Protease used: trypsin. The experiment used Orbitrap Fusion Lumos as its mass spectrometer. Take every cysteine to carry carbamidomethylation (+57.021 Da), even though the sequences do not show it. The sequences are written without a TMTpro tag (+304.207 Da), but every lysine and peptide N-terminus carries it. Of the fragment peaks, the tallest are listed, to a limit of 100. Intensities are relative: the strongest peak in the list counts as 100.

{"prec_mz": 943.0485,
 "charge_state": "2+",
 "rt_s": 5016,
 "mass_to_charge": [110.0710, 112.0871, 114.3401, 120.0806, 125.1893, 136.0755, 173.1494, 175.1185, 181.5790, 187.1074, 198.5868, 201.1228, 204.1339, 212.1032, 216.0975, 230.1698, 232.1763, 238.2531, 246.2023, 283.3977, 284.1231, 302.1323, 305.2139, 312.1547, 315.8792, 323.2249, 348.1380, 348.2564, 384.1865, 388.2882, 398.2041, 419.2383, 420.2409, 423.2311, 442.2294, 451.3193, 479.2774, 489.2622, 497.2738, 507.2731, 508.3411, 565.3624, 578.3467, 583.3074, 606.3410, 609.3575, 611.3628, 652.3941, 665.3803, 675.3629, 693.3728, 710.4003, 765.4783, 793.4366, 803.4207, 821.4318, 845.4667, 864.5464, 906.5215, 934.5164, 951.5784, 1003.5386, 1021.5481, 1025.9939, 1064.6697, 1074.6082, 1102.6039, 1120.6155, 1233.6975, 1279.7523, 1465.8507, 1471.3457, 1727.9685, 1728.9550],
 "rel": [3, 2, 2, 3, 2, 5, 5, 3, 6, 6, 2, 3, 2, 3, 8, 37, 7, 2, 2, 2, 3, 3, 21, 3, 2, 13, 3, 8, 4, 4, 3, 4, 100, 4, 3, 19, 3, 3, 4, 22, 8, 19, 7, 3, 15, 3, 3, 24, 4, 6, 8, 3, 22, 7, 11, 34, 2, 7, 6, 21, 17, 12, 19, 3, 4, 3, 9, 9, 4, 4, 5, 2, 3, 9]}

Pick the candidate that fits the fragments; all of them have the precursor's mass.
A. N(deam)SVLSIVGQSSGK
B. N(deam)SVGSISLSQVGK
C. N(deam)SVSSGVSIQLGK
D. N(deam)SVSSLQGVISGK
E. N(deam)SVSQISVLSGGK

E, N(deam)SVSQISVLSGGK.

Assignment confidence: very strong
Marked peaks: 187.1074 int(SV) | 201.1228 int(IS) | 216.0975 int(SQ) | 305.2139 whole tag | 420.2409 b1+ | 451.3193 y1+ | 479.2774 a2+ | 489.2622 b2-H2O+ | 507.2731 b2+ | 508.3411 y2+ | 565.3624 y3+ | 578.3467 a3+ | 606.3410 b3+ | 652.3941 y4+ | 665.3803 a4+ | 675.3629 b4-H2O+ | 693.3728 b4+ | 765.4783 y5+ | 793.4366 a5+ | 803.4207 b5-H2O+ | 821.4318 b5+ | 864.5464 y6+ | 906.5215 a6+ | 934.5164 b6+ | 951.5784 y7+ | 1003.5386 b7-H2O+ | 1021.5481 b7+ | 1064.6697 y8+ | 1102.6039 b8-H2O+ | 1120.6155 b8+ | 1233.6975 b9+ | 1279.7523 y10+ | 1465.8507 y12+